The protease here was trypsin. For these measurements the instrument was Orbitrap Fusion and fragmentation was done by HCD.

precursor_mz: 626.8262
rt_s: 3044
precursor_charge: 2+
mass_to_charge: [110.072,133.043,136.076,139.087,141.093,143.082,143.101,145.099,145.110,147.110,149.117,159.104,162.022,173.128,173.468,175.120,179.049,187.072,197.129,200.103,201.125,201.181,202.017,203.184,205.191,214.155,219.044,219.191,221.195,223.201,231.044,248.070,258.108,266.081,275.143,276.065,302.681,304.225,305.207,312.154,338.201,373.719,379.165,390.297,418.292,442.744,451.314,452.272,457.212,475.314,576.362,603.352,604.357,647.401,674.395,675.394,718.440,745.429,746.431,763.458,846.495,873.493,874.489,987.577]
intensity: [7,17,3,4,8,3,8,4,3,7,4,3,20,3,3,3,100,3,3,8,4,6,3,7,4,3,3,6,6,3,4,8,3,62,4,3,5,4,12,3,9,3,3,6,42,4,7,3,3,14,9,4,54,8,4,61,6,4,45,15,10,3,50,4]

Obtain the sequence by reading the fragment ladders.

The precursor appears at m/z 626.8262 with charge 2+; its neutral mass is 1251.638 Da.

y ions read from the C-terminal end; the starting point is water plus a proton (19.018):
y1 179.049: +160.031 = C(+57.02)
y2 266.081: +87.032 = S
y3 379.165: +113.084 = L/I
Interval from the last y ion to the full peptide (MH+): 873.48 = residues not identified by this step

b ladder, read from the N-terminal end, beginning with a proton (1.007):
b1 418.292: +417.285 = L/I with the terminal +304.21
b2 475.314: +57.022 = G
b3 604.357: +129.043 = E
b4 675.394: +71.037 = A
b5 746.431: +71.037 = A
b6 874.489: +128.058 = Q
b7 987.577: +113.088 = L/I
Remainder from the last b ion to MH+ minus water: 247.06 = a gap that fits C(+57.02) + S (order open)

The peptide that matches is [iTRAQ8plex]-LGEAAQLSC[Carbamidomethyl], with a calculated mass of 1251.644 Da. Caveat: nothing in these steps tells L from I.

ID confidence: 0.99
Ions assigned:
133.04,imm C(cam)
143.08,int. AA
173.13,int. LS-CO
179.05,y1
187.07,int. GE
200.10,int. AQ
201.13,int. LS
248.07,y2-H2O
258.11,int. GEA
266.08,y2
379.17,y3
390.30,a1
418.29,b1
475.31,b2
576.36,a3
604.36,b3
647.40,a4
675.39,b4
718.44,a5
746.43,b5
846.50,a6
874.49,b6
987.58,b7